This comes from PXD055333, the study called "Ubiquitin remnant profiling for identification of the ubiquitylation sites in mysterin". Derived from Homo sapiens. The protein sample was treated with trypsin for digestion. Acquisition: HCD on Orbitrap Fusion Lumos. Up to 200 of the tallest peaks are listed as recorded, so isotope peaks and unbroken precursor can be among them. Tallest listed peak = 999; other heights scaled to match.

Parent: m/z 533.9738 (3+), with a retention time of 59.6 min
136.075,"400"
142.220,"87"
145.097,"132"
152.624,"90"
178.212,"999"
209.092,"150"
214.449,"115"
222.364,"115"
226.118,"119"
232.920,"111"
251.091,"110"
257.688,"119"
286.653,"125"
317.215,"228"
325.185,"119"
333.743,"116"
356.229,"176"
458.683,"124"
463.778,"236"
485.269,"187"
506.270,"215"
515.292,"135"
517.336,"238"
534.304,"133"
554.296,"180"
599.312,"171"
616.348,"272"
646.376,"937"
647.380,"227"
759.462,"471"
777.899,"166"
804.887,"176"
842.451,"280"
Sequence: NKIENK[+114.0429]IESIGLK
How sure: very strong, 99%
Modified residues: a diglycine remnant of ubiquitin on K6 | Chemical formula: C69H122N20O23 | Error: +0.3 ppm | Matched intensity: 37% | Bond coverage: 7 of 12 | Source protein: PRA1 family protein 2 (PRAF2, O60831) | Position in protein: 147-159 | Taxon: Homo sapiens | Precursor neutral mass: 1598.900 Da
Assigned peaks: 646.376 y(6), 759.462 y(7), 517.336 y(5), 317.215 y(3), 647.380 y(6) iso1, 485.269 b(4), 356.229 b(3), 599.312 b(5), 226.118 b(2)-17